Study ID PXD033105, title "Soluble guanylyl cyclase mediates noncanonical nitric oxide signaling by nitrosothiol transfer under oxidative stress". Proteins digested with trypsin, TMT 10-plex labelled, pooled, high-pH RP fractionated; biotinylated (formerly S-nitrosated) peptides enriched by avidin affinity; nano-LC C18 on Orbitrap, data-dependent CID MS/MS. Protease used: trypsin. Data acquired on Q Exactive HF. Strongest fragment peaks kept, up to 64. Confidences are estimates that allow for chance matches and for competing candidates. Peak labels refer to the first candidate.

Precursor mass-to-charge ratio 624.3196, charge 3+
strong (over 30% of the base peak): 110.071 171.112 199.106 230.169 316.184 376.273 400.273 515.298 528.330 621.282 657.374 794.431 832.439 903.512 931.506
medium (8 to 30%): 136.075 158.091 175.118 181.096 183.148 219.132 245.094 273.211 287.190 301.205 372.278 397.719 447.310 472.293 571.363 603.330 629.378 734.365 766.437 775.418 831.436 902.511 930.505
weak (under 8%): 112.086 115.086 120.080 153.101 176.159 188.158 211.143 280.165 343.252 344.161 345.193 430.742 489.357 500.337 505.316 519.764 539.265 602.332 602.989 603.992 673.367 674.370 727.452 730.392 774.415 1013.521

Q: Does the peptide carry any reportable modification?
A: Yes (a TMT 6/10/11-plex tag on the N-terminus, oxidation on M7 and methylthio (MMTS) blocking on C12).

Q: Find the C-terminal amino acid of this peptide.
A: Arginine, written R.

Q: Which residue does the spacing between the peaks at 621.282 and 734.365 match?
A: Gap 113.083: leucine or isoleucine (L/I), residue mass 113.084.

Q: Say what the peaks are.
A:
| m/z | ion |
|---|---|
| 110.071 | Imm-H |
| 112.086 | Imm-R-NH3 |
| 158.091 | y1-NH3 |
| 175.118 | y1 |
| 230.169 | whole tag |
| 287.190 | b1 |
| 344.161 | internal PM(ox)V |
| 372.278 | a2 |
| 397.719 | b5++ |
| 400.273 | b2 |
| 500.337 | a3 |
| 519.764 | b7++ |
| 528.330 | b3 |
| 539.265 | y9++ |
| 602.989 | p-CH4SO+++ |
| 621.282 | y5 |
| 629.378 | a4 |
| 657.374 | b4 |
| 674.370 | b10++ |
| 734.365 | y6 |
| 766.437 | a5 |
| 794.431 | b5 |
| 1013.521 | y9-CH4SO |

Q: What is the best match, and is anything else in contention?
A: (tmt)-GLQEHPM(ox)VLPIC(mmts)SR (confidence 0.99)

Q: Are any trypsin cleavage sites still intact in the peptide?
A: None were missed.